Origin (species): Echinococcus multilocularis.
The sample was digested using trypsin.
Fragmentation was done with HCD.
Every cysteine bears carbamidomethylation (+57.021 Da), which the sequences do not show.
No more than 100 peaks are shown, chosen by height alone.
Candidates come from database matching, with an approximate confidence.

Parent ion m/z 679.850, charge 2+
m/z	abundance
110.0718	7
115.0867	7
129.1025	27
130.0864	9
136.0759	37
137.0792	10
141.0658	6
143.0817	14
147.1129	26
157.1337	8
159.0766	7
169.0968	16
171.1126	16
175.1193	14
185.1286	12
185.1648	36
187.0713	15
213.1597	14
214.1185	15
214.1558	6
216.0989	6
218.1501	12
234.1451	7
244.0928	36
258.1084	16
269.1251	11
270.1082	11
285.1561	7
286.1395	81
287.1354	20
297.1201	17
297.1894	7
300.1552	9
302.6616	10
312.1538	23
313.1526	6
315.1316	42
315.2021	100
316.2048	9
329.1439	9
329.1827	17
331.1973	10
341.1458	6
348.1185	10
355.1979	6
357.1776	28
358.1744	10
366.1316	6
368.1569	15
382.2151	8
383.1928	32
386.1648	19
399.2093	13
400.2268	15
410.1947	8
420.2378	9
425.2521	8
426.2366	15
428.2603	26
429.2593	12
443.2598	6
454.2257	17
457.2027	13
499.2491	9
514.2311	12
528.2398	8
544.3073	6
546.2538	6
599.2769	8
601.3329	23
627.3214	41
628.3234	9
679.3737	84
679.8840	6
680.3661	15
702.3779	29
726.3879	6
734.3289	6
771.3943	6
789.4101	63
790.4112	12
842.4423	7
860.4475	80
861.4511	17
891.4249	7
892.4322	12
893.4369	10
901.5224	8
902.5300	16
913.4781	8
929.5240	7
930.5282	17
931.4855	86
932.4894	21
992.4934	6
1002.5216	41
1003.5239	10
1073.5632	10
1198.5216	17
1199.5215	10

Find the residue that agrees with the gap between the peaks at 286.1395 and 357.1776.
A difference of 71.0381 is observed; it matches alanine (A), residue mass 71.0371.

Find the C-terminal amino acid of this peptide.
The residue is lysine (K).

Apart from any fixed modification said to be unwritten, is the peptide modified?
No reportable modification.

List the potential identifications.
LGDAAAASTGTQPAK - firm

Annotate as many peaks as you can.
147.1129 y1
218.1501 y2
315.2021 y3
443.2598 y4
544.3073 y5
601.3329 y6
702.3779 y7
789.4101 y8
860.4475 y9
931.4855 y10
1002.5216 y11
1073.5632 y12
171.1126 b2
286.1395 b3
357.1776 b4
499.2491 b6
129.1025 y1-H2O
130.0864 y1-NH3
297.1894 y3-H2O
425.2521 y4-H2O
426.2366 y4-NH3
771.3943 y8-H2O
842.4423 y9-H2O
913.4781 y10-H2O
329.1827 a4
115.0867 int(AA-CO)
141.0658 int(AS-H2O)
143.0817 int(AA)
159.0766 int(AS)
169.0968 int(PA)
187.0713 int(DA)
214.1185 int(AAA)
244.0928 int(GDA)
258.1084 int(DAA)
269.1251 int(GTQ-H2O)
285.1561 int(AAAA)
287.1354 int(GTQ)
315.1316 int(GDAA)
329.1439 int(DAAA)
316.2048 y3+i
790.4112 y8+i
861.4511 y9+i
932.4894 y10+i
1003.5239 y11+i

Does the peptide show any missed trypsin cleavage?
None.

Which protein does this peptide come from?
Eukaryotic translation initiation factor 2 subunit 2 (EmuJ_000502100, A0A068XZS3), residues 54 to 68.